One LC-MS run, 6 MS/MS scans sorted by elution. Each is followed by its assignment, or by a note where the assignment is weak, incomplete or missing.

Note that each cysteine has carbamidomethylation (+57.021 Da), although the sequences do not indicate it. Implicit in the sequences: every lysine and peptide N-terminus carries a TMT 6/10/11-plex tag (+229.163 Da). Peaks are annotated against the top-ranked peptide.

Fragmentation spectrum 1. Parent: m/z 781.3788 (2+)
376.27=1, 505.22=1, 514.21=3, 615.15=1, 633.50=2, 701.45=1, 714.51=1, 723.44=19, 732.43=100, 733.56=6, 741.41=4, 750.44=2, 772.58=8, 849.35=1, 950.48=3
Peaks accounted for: 376.27 = y1 +K, 505.22 = y2 +E, 633.50 = y3 +Q, 950.48 = y6 +TSE, 514.21 = b3-98, 732.43 = prec-98^2, 772.58 = prec-18^2
Top hit: S[+79.9663]QSTSEQEK
ID confidence: low, 50%
Other candidates: SQS[+79.9663]TSEQEK (low, 45%)
The peaks do not settle the modification site.
Protein: Breakpoint cluster region protein (Bcr, Q6PAJ1)

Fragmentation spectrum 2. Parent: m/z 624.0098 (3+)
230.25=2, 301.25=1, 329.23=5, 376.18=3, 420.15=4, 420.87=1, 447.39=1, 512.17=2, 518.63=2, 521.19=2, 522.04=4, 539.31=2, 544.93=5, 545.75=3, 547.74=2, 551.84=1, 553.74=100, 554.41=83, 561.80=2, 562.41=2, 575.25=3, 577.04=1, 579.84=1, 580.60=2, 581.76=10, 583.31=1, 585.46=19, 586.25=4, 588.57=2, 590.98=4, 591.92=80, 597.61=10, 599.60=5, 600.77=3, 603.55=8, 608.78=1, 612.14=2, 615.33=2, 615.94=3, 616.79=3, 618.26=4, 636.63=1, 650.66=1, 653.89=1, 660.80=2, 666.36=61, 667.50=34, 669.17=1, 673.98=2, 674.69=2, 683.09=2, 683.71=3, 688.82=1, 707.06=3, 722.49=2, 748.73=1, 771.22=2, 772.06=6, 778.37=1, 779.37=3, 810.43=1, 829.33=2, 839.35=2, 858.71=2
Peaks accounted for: 666.36 = y6, 329.23 = b1 +V, 585.46 = y10-18^2, 722.49 = y14-98^2, 553.74 = b9-98^2, 667.50 = y6 isotope
Top hit: VPGSLRPST[+79.9663]PPPLSR
ID confidence: moderate, 70%
Other candidates: none in contention

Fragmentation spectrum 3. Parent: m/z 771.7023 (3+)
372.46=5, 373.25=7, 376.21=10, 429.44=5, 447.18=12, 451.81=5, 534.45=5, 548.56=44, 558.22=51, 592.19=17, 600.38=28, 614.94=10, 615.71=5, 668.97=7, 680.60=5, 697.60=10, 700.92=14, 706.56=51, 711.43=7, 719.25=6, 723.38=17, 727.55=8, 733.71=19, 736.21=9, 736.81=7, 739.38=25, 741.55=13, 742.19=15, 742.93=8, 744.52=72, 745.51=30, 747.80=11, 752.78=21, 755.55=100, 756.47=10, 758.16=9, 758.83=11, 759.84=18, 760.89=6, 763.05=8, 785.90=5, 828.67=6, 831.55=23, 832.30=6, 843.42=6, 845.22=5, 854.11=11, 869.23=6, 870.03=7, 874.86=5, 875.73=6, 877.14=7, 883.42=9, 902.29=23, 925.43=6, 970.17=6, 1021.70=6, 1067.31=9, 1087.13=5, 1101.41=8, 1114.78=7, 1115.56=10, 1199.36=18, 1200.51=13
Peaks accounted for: 376.21 = y1 +K, 447.18 = y2 +A, 548.56 = y3 +T, 744.52 = y5 +PV, 831.55 = y6 +S, 902.29 = y7 +A, 451.81 = y7^2, 1114.78 = y9 +PD, 558.22 = y9^2, 614.94 = y10^2 +N, 1199.36 = b8, 600.38 = b8^2, 706.56 = b10^2 +PD, 742.19 = b11^2 +A, 883.42 = b14^2 +SPV, 1067.31 = b7-18, 1101.41 = b8-98, 736.21 = b12-98^2, 739.38 = prec-98^3, 745.51 = y5 isotope, 1200.51 = b8 isotope
Top hit: SHS[+79.9663]S[+79.9663]PSLNPDASPVTAK
ID confidence: low, 40%
Other candidates: SHSS[+79.9663]PS[+79.9663]LNPDASPVTAK (very low, 35%); S[+79.9663]HSS[+79.9663]PSLNPDASPVTAK (very low, 10%); SHS[+79.9663]SPS[+79.9663]LNPDASPVTAK (very low, 10%)
The peaks do not settle the modification site.
Protein: PH and SEC7 domain-containing protein 3 (Psd3, Q2PFD7)

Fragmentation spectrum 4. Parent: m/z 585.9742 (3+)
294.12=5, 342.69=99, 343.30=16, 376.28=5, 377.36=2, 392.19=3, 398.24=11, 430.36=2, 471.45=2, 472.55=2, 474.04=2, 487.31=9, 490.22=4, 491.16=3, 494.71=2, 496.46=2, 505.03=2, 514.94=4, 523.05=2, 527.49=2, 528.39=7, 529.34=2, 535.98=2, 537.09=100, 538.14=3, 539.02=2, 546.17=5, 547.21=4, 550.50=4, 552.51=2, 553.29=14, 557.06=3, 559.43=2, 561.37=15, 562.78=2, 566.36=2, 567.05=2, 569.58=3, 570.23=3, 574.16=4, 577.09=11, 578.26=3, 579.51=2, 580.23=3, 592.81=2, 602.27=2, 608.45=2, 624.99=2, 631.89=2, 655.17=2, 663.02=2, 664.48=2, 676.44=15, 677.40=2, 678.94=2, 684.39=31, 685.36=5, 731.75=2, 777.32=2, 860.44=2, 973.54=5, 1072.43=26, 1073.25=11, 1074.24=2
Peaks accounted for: 376.28 = y1 +K, 490.22 = y2 +N, 294.12 = y3^2 +P, 684.39 = y4 +P, 342.69 = y4^2, 392.19 = y5^2 +V, 608.45 = y9^2, 860.44 = b6, 487.31 = b7^2 +I, 1072.43 = b8 +V, 537.09 = b8^2, 553.29 = prec-98^3, 377.36 = y1 isotope, 685.36 = y4 isotope, 1073.25 = b8 isotope
Top hit: GS[+79.9663]SDGFIVPPNK
ID confidence: low, 50%
Other candidates: GSS[+79.9663]DGFIVPPNK (low, 45%)
The peaks do not settle the modification site.
Protein: Adhesion G protein-coupled receptor L3 (Adgrl3, Q80TS3)

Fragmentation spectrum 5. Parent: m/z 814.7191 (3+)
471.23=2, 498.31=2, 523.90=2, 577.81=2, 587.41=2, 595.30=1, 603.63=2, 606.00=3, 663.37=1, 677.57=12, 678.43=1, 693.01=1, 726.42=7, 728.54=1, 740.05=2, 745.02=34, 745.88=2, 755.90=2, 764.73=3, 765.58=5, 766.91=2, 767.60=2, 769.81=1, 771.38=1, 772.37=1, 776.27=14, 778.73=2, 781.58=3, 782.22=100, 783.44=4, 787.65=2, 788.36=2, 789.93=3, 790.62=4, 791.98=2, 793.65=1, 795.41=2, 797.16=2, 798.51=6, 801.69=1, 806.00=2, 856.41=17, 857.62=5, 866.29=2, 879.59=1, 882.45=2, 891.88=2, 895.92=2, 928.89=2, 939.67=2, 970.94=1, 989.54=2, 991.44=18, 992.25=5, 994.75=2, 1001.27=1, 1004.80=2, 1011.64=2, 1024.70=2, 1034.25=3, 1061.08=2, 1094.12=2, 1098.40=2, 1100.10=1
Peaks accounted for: 765.58 = y7, 991.44 = y9 +PE, 745.02 = y13^2, 677.57 = b10-98^2, 790.62 = b12-98^2, 856.41 = b6-98 or b13-98^2, 782.22 = prec-98^3, 992.25 = y9 isotope
Top hit: DLESLS[+79.9663]PREDPEMSTALSR
ID confidence: moderate, 70%
Other candidates: DLES[+79.9663]LSPREDPEMSTALSR (very low, 20%)
The peaks do not settle the modification site.
Protein: Protein FAM131B (Fam131b, Q3TY60)

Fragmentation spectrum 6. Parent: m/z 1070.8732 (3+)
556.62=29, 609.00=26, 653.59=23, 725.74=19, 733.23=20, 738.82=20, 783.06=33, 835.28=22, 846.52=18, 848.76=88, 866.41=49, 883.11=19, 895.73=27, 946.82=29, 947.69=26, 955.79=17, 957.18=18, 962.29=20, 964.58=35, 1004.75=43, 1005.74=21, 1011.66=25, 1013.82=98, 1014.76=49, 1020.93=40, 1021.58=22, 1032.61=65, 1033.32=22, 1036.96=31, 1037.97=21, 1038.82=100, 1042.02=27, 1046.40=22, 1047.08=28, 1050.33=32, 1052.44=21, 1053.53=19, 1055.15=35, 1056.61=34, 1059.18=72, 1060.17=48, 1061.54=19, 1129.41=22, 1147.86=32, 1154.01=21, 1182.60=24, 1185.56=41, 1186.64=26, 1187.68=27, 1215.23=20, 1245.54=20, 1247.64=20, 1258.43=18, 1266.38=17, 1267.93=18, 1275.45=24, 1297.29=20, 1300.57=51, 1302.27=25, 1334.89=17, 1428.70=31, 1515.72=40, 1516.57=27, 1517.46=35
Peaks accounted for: 846.52 = y8, 1185.56 = y11 +IPE, 1300.57 = y12 +D, 1428.70 = y13 +Q, 1515.72 = y14 +S, 866.41 = b5, 848.76 = b14^2, 955.79 = b16^2 +SQ, 1013.82 = b17^2 +D, 883.11 = b15-18^2, 964.58 = b17-98^2, 1020.93 = b18-98^2, 733.23 = y7 or b4-18, 1186.64 = y11 isotope, 1516.57 = y14 isotope
Top hit: TRS[+79.9663]PDVISSASTALSQDIPEIASEALSR
ID confidence: very low, 30%
Other candidates: TRSPDVISSAST[+79.9663]ALSQDIPEIASEALSR (very low, 20%); TRSPDVISSAS[+79.9663]TALSQDIPEIASEALSR (very low, 20%); TRSPDVISS[+79.9663]ASTALSQDIPEIASEALSR (very low, 10%)
The peaks do not settle the modification site.

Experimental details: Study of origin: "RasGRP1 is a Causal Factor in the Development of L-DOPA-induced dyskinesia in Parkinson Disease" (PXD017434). The material is from Mus musculus. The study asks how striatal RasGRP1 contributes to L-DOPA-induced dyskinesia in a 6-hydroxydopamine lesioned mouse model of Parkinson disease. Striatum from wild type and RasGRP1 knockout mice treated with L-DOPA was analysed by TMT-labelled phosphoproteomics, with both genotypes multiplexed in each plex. The sample: material: striatum; treatment: L-DOPA; extract: phosphopeptide enrichment (Fe-NTA). Proteolysis was carried out with trypsin. Instrument = Orbitrap Fusion; fragmentation = CID. Fragments were measured at unit resolution, so match them within 0.5 m/z.